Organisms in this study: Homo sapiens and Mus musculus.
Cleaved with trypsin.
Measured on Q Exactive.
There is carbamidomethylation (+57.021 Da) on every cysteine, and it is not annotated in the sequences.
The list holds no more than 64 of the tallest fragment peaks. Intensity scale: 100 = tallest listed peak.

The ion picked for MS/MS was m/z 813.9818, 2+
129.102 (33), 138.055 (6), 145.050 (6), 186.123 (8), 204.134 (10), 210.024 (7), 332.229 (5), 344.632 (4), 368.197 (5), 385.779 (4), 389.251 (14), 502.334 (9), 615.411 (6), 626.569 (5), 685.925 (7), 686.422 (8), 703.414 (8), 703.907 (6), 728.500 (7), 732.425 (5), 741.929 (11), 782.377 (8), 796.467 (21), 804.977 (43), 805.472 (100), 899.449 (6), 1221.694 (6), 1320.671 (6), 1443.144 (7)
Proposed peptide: QQKEEQKIILGKGK
Match probability: 0.99
Modified residues: none | Molecular formula: C71H127N21O22 | Cleavages seen: 7 of 13 | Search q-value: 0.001 | Residues whose order the peaks leave open: K3-K7, G13-K14
Peak assignments:
129.102 y1-H2O
186.123 y2-H2O
204.134 y2
332.229 y3
368.197 b3-NH3
389.251 y4
502.334 y5
615.411 y6
685.925 y12++
686.422 y12++ isotope
703.414 b12-H2O++
703.907 b12-NH3++
728.500 y7
804.977 prec-H2O++
805.472 prec-NH3++
899.449 b7
1221.694 b10-NH3